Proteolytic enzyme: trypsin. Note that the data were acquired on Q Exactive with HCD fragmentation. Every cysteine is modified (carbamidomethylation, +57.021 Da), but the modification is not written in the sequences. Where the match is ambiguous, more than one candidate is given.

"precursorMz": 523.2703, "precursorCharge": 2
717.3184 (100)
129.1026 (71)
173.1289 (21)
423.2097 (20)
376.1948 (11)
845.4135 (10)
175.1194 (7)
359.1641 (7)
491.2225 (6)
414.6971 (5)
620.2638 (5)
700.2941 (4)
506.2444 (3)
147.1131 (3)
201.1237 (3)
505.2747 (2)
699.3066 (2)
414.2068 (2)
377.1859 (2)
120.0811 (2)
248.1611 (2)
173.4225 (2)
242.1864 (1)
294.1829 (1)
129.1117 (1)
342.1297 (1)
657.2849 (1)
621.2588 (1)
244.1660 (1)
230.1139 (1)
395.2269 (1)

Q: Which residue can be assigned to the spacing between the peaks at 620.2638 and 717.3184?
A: Subtraction gives 97.0546, which matches the residue mass of proline (P) (97.0528).

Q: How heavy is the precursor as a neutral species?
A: The value is 1044.526 Da, the product of (m/z − 1.00728) and 2.

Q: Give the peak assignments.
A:
y1 +R: 175.1194
y3 +SN: 376.1948
y4 +D: 491.2225
y5 +E: 620.2638
y6 +P: 717.3184
y6^2: 359.1641
y7 +K: 845.4135
y7^2: 423.2097
b2 +SI: 201.1237
y6-18: 699.3066
y6-17: 700.2941
y7-18^2: 414.2068
y7-17^2: 414.6971
a2: 173.1289
int(IK): 242.1864
int(PED): 342.1297

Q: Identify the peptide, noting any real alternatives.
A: SIKPEDSNR
P(correct): 0.99

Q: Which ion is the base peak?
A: The ion at m/z 717.3184 is y6, corresponding to the last 6 residues (PEDSNR), charge 1+.

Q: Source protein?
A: Single-stranded DNA-binding protein WHY3, chloroplastic (WHY3, Q66GR6), residues 244 to 252 (not unique: other genes encoding it, 1).

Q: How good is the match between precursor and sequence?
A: The m/z should be 523.2673 in theory, so the error is +5.8 ppm.

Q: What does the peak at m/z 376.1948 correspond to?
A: Assignment for m/z 376.1948: y3, i.e. the last 3 residues (SNR), charge 1+.